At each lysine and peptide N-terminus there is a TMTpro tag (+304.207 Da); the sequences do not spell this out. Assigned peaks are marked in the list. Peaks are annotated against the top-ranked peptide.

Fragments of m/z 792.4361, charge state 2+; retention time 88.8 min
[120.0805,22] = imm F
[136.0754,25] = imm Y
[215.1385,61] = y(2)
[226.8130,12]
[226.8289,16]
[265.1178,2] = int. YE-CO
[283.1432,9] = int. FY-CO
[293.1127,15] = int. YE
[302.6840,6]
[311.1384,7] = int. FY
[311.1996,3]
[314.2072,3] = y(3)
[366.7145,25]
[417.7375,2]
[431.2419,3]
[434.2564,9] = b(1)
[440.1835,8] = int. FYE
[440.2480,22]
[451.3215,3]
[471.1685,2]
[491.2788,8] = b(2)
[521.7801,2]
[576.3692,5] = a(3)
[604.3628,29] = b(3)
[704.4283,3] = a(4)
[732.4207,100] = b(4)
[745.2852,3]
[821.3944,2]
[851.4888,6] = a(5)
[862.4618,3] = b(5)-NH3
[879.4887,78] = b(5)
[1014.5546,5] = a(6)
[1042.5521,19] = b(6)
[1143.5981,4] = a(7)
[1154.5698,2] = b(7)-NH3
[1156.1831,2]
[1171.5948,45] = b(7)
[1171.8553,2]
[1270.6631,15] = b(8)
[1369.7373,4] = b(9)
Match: EGLQFYEVVPV, 99%
Mods: only the fixed ones; Calculated mass: 1582.8568 Da; Matched intensity: 82%; Observed mass: 1582.858 Da; Termini: one end was not made by the enzyme

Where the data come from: Enzymatic digestion was performed using trypsin. These spectra were measured on Orbitrap Fusion Lumos.